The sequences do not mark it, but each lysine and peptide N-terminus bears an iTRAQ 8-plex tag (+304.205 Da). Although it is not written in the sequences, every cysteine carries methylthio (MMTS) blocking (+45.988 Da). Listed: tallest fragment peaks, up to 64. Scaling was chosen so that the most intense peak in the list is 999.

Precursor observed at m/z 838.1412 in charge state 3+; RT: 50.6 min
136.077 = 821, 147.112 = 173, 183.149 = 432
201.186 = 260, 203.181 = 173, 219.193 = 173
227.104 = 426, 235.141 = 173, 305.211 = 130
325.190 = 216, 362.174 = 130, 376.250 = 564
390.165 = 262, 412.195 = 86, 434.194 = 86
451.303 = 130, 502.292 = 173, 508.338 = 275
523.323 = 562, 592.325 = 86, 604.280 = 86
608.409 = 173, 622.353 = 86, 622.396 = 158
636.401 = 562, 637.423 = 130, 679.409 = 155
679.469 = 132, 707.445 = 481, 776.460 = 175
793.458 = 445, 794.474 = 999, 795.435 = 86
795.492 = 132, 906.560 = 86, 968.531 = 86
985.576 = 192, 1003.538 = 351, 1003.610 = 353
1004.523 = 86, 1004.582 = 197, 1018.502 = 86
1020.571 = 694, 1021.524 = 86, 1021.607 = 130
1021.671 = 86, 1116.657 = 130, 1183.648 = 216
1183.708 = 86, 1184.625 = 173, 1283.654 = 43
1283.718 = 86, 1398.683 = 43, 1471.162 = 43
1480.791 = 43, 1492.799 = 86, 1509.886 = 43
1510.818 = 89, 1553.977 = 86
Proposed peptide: AFLASPEYVNLPINGNGK
Reliability: confident, 99%
Other possibilities: none
Precursor mass error: +2.8 ppm
Intensity explained: 59%
Backbone bonds with an ion: 12 of 17
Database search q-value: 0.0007
Protein match: Glutathione S-transferase P (GSTP1, P09211)
Protein positions: 192-209
Identified fragments: 794.474: b5+; 136.077: immonium Y; 1020.571: b7+; 376.250: b1+; 523.323: b2+; 636.401: b3+; 707.445: b4+; 793.458: y5+; 227.104: internal PE; 508.338: y2+; 390.165: internal PEY; 1183.648: b8+; 325.190: internal NLP; 776.460: b5-H2O+; 502.292: y7++; 608.409: a3+; 679.409: y4+; 305.211: tag ion; 1116.657: y8+; 1492.799: b11-NH3+

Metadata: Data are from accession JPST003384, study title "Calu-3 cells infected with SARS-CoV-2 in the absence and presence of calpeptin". Species: Homo sapiens. Recorded for this sample: strain: Calu-3; material: cells. The enzyme used for digestion was trypsin. Analysis was carried out on TripleTOF 5600.